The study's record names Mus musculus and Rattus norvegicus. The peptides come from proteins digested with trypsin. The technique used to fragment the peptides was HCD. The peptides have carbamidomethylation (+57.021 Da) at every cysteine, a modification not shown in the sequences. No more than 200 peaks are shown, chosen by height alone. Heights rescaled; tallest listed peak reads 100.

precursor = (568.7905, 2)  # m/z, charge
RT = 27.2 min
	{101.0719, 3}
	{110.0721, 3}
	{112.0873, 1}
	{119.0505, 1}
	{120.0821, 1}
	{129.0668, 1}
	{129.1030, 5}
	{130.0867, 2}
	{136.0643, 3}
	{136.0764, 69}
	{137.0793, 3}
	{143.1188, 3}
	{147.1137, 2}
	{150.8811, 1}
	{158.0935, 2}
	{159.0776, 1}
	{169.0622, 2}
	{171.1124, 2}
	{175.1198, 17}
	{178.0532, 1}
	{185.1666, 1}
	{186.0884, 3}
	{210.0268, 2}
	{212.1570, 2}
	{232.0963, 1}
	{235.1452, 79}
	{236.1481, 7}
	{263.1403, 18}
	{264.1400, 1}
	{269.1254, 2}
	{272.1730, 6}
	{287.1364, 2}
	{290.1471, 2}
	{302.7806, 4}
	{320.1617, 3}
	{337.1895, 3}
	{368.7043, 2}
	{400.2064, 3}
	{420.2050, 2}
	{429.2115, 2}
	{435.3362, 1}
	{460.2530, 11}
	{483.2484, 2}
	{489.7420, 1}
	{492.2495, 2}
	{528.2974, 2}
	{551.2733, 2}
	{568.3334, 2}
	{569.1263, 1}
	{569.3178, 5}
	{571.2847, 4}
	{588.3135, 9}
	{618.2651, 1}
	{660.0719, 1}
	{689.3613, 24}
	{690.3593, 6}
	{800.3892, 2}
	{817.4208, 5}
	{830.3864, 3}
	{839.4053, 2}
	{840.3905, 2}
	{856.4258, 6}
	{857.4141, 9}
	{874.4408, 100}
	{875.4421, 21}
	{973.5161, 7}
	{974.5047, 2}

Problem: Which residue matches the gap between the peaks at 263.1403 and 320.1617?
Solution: The interval measures 57.0214 and matches glycine (G), residue mass 57.0215.

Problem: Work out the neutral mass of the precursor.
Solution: The expression (m/z − 1.00728) × 2 evaluates to 1135.566 Da.

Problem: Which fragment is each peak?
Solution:
175.12 → y1 +R
290.15 → y2 +D
460.25 → y4 +GL
588.31 → y5 +Q
689.36 → y6 +T
817.42 → y7 +Q
874.44 → y8 +G
973.52 → y9 +V
263.14 → b2 +YV
320.16 → b3 +G
158.09 → y1-NH3
571.28 → y5-NH3
800.39 → y7-NH3
400.21 → y7-H2O²⁺
856.43 → y8-H2O
857.41 → y8-NH3
429.21 → y8-NH3²⁺
235.15 → a2
143.12 → GL-CO internal
171.11 → GL internal
186.09 → GQ internal
269.13 → GQT-H2O internal
287.14 → GQT internal
101.07 → imm Q
112.09 → imm R-NH3
136.08 → imm Y
137.08 → imm Y M+1
236.15 → a2 M+1
690.36 → y6 M+1
875.44 → y8 M+1

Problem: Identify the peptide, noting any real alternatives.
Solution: YVGQTQGLDR
Estimated confidence: 99%

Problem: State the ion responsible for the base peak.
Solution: At m/z 874.4408 the ion is y8, which denotes the last 8 residues (GQTQGLDR), charge 1+.

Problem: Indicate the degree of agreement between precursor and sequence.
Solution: Calc. m/z 568.7884, error +3.7 ppm.

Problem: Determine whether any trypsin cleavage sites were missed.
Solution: No missed sites.